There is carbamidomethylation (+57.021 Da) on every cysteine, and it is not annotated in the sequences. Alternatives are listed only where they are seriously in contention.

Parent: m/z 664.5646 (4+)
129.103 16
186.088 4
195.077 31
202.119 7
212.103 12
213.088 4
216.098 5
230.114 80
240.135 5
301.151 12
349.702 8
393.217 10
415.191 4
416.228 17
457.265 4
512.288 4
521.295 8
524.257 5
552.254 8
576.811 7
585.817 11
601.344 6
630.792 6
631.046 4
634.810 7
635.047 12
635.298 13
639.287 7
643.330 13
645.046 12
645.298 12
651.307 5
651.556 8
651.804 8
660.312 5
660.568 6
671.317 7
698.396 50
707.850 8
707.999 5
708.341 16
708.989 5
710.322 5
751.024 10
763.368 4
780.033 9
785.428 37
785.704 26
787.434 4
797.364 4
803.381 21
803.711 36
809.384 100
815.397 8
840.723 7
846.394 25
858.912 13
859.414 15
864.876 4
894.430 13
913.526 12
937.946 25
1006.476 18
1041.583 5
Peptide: TQASQQHSASSQEDEQKSPGKGPSR - 0.99
Modifications: none
Cleavages seen: 16 of 24
Observed mass: 2654.229 Da
Residues whose order the peaks leave open: T1-Q2, S4-Q6, S11-Q12, G20-K21, G22-R25
Marked peaks:
129.103 16 ?
186.088 4 ?
195.077 31 ?
202.119 7 a2
212.103 12 b2-18
213.088 4 b2-17
216.098 5 internal SQ
230.114 80 b2
240.135 5 ?
301.151 12 b3
349.702 8 y7^2
393.217 10 y8^2
415.191 4 internal QASQ
416.228 17 y4
457.265 4 y9^2
512.288 4 y10-18^2
521.295 8 y10^2
524.257 5 ?
552.254 8 ?
576.811 7 y11-18^2
585.817 11 y11^2
601.344 6 y6
630.792 6 ?
631.046 4 ?
634.810 7 y12-17^2
635.047 12 ?
635.298 13 ?
639.287 7 ?
643.330 13 y12^2
645.046 12 ?
645.298 12 ?
651.307 5 ?
651.556 8 ?
651.804 8 ?
660.312 5 prec-17^4
660.568 6 prec-17^4 isotope
671.317 7 y19^3
698.396 50 y7
707.850 8 y13^2
707.999 5 ?
708.341 16 ?
708.989 5 ?
710.322 5 ?
751.024 10 ?
763.368 4 y14-17^2
780.033 9 ?
785.428 37 y8
785.704 26 y22^3
787.434 4 ?
797.364 4 ?
803.381 21 ?
803.711 36 ?
809.384 100 y23^3
815.397 8 y15^2
840.723 7 ?
846.394 25 ?
858.912 13 y16^2
859.414 15 y16^2 isotope
864.876 4 ?
894.430 13 y17^2
913.526 12 y9
937.946 25 y18^2
1006.476 18 y19^2
1041.583 5 y10

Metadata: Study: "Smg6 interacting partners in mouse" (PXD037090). The sample under study is from Mus musculus. Digestion enzyme: trypsin. The mass spectrometer used was LTQ Orbitrap Elite, with HCD as the fragmentation method.